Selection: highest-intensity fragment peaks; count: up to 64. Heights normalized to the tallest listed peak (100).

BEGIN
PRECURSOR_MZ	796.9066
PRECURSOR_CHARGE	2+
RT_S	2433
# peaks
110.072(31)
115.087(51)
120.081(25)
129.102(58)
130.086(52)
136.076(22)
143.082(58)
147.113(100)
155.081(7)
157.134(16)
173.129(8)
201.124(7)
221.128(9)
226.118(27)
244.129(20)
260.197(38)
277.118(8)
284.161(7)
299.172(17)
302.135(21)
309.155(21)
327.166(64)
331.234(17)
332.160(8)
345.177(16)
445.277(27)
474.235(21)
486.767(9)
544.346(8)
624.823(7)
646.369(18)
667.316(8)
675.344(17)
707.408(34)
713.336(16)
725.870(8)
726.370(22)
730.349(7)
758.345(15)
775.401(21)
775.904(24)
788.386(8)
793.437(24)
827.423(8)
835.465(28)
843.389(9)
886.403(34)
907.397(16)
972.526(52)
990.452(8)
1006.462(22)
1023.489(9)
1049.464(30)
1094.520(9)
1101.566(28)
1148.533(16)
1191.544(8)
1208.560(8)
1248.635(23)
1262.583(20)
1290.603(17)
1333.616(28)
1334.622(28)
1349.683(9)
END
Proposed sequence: [Carbamyl]-VTTFEHQYVNAIK
ID confidence: 0.90
Runners-up: nothing close
Modified residues: carbamylation on the N-terminus
Chemical formula: C72H109N19O22
Calculated monoisotopic mass: 1591.7995 Da
Intensity explained: 76%
Bond coverage: 12 of 12
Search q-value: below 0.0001
Species: Mus musculus
Neutral mass: 1591.799 Da
Peak labels: 110.072 -> imm. H, 115.087 -> a1, 120.081 -> imm. F, 129.102 -> y1-18, 130.086 -> y1-17, 136.076 -> imm. Y, 143.082 -> b1, 147.113 -> y1, 226.118 -> b2-18, 244.129 -> b2, 260.197 -> y2, 277.118 -> int FE, 299.172 -> int NAI, 327.166 -> b3-18, 331.234 -> y3, 345.177 -> b3, 445.277 -> y4, 474.235 -> b4-18, 486.767 -> y8(2+), 544.346 -> y5, 624.823 -> y10(2+), 667.316 -> b11(2+), 675.344 -> y11(2+), 707.408 -> y6, 725.870 -> y12(2+), 730.349 -> a6, 758.345 -> b6, 788.386 -> parent-17(2+), 835.465 -> y7, 886.403 -> b7, 972.526 -> y8, 1049.464 -> b8, 1101.566 -> y9, 1148.533 -> b9, 1248.635 -> y10, 1262.583 -> b10, 1333.616 -> b11, 1334.622 -> b11 iso1, 1349.683 -> y11

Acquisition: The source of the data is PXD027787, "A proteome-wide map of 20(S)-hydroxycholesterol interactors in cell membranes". Sampled organism(s): Mus musculus. Sample conditions: strain: NIH3T3; material: cell lysate; extract: biotinylated 20(S)-hydroxycholesterol probe pulldown. The proteins were cleaved with trypsin. The fragmentation method was HCD.